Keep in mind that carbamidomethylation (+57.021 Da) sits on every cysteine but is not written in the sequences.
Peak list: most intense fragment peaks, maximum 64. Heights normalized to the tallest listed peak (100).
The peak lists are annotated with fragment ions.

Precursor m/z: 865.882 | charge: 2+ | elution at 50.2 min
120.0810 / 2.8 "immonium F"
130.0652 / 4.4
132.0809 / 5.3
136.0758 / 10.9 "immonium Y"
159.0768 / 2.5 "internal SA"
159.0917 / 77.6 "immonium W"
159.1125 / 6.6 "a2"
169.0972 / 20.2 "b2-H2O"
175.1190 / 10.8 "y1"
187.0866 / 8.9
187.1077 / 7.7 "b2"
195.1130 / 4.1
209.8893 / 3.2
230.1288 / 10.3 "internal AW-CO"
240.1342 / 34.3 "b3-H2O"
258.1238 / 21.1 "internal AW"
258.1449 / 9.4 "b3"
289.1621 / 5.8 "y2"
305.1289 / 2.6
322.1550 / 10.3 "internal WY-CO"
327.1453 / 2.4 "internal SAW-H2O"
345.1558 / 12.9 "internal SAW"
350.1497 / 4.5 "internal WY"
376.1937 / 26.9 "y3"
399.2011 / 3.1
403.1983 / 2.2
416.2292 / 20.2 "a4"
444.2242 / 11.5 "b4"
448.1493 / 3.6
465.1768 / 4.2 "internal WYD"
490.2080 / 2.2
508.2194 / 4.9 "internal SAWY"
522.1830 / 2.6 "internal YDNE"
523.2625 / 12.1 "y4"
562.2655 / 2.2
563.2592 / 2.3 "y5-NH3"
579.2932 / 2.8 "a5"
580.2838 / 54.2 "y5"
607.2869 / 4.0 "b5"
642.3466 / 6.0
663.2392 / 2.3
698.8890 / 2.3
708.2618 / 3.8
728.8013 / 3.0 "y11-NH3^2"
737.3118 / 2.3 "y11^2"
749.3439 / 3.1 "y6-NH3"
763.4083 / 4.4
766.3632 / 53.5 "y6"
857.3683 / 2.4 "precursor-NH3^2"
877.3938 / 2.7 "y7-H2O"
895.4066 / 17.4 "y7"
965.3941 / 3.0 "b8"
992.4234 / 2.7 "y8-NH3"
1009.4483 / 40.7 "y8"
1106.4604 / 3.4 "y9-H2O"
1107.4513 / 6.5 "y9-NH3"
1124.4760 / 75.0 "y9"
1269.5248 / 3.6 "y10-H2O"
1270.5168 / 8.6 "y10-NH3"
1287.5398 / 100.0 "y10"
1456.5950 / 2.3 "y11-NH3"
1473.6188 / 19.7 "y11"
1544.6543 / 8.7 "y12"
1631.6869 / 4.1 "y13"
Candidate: VSAWYDNEWGFSNR, near certain
Mods: none | Theoretical neutral mass: 1729.7485 Da | Measured neutral mass: 1729.749 Da

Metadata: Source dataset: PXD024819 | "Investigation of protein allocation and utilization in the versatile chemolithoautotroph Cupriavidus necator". The sample was prepared from Cupriavidus necator H16. Experimental condition: strain: H16 (DSM 428); genome: GCA_000009285.2; material: whole cells; setting: chemostat steady state; medium: minimal medium, ammonium limitation (fructose carbon source); dilution rate: 0.20 per hour. Cleaved with trypsin. Fragment spectra were generated by HCD and measured on Q Exactive HF.